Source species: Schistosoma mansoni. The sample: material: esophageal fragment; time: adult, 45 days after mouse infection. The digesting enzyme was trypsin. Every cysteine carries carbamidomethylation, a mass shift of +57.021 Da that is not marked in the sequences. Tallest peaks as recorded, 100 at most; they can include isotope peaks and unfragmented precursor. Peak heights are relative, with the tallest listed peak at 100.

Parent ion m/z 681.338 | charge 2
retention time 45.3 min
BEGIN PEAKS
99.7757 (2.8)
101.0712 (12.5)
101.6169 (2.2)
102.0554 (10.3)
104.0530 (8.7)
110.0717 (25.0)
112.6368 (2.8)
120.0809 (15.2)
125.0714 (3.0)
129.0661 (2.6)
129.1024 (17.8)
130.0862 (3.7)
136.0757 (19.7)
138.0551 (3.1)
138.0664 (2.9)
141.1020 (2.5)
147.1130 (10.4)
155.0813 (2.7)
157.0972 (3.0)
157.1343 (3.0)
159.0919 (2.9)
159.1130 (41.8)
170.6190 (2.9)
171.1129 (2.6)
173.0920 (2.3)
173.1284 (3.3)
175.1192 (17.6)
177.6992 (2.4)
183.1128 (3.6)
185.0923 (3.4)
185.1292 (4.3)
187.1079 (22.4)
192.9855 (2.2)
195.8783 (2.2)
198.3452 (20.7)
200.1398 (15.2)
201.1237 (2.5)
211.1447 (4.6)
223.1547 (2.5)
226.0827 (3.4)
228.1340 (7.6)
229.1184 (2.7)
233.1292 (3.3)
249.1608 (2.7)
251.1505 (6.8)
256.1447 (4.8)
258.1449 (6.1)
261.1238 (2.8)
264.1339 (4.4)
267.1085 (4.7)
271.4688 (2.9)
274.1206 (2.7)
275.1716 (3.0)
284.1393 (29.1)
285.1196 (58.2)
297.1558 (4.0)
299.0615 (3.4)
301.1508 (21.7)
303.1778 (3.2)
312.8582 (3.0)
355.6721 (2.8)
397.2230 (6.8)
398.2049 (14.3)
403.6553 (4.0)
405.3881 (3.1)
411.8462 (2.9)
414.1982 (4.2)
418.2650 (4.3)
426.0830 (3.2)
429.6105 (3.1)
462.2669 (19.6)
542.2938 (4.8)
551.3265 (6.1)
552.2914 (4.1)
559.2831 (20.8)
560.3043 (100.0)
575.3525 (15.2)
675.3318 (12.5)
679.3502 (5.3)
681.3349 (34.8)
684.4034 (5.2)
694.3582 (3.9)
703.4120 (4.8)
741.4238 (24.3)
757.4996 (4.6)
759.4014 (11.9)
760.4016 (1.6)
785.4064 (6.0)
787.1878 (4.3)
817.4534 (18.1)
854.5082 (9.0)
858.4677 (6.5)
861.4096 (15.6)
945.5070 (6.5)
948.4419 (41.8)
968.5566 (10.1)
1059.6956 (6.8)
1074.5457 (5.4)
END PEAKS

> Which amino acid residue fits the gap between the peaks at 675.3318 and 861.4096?
The gap is 186.0778, which matches tryptophan (W), residue mass 186.0793.

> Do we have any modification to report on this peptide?
No, none.

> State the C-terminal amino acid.
K, lysine.

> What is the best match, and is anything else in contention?
- SVNLSWDPSTQK | 0.99

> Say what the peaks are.
101.0712 [imm Q] | 129.1024 [y1-H2O+] | 130.0862 [y1-NH3+] | 147.1130 [y1+] | 159.0919 [imm W] | 159.1130 [a2+] | 187.1079 [b2+] | 258.1449 [y2-NH3+] | 275.1716 [y2+] | 301.1508 [b3+] | 414.1982 [PSTQ internal] | 542.2938 [y5-H2O+] | 560.3043 [y5+] | 675.3318 [y6+] | 681.3349 [precursor++] | 861.4096 [y7+] | 948.4419 [y8+]
Probably co-isolated: VRVEISGLNEQNQISVTR, 3+, precursor 681.37. Ions: 175.1192 [y1+] | 462.2669 [y4+] | 575.3525 [y5+] | 684.4034 [b6+] | 703.4120 [y6+] | 741.4238 [b7+] | 817.4534 [y7+] | 854.5082 [b8+] | 945.5070 [y8+] | 968.5566 [b9+]